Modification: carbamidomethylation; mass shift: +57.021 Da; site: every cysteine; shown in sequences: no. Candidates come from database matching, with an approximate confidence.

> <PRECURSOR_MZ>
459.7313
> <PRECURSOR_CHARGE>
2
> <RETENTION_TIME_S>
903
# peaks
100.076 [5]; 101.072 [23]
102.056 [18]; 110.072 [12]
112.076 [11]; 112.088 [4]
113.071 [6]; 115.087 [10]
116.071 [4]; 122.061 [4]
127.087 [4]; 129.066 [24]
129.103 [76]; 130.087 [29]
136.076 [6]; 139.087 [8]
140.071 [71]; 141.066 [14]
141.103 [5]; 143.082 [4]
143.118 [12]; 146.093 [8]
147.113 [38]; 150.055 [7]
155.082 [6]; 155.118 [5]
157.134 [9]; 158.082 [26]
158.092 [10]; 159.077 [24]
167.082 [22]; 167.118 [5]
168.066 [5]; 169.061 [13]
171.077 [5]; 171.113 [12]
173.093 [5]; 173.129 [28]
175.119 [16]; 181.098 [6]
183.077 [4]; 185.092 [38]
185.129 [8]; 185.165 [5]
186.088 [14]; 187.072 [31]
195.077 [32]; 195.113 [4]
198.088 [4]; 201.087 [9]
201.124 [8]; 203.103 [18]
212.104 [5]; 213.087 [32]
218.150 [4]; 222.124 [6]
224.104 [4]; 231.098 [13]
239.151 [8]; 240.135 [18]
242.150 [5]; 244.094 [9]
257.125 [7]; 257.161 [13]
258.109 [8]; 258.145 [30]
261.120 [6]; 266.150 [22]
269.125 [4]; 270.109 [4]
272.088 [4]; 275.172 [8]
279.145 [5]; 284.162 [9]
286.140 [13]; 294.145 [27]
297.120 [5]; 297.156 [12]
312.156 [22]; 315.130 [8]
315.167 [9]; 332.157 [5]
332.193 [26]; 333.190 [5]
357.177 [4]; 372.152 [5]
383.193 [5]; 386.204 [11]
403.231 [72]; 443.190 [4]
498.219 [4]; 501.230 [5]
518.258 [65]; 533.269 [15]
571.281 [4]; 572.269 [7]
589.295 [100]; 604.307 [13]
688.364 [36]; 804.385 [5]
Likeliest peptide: ETVADAGQK
Probability correct: 99%
Formula: C37H63N11O16 | Precursor mass error: +2.9 ppm | Backbone bonds with an ion: 7 of 8 | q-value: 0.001 | Protein match: 14-3-3-like protein 2, putative (bma-ftt-2.1, A0A0K0JZS7) | Neutral mass: 917.448 Da | Residues the ladder does not order: E1-T2
Fragment annotation: {"imm Q": 101.072, "a1+": 102.056, "y1-H2O+": 129.103, "y1-NH3+": 130.087, "y1+": 147.113, "a2+": 203.103, "b2-H2O+": 213.087, "b2+": 231.098, "internal DAG": 244.094, "internal AGQ": 257.125, "y2-H2O+": 257.161, "internal ADA": 258.109, "y2-NH3+": 258.145, "y2+": 275.172, "internal VAD": 286.140, "b3-H2O+": 312.156, "internal ADAG": 315.130, "y3-NH3+": 315.167, "y3+": 332.193, "internal VADA": 357.177, "internal DAGQ": 372.152, "b4-H2O+": 383.193, "y4-NH3+": 386.204, "y4+": 403.231, "b5-H2O+": 498.219, "y5-NH3+": 501.230, "y5+": 518.258, "y6-H2O+": 571.281, "y6-NH3+": 572.269, "y6+": 589.295, "y7+": 688.364}

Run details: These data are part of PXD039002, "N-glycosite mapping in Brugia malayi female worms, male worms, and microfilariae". In terms of species, the sample is from Brugia malayi. Recorded for this sample: material: microfilariae; time: microfilariae; treatment: PNGase F deglycosylation in 18O water; extract: total tryptic peptides (no enrichment). The proteins were cleaved with trypsin. How were the spectra acquired? On Q Exactive, using HCD.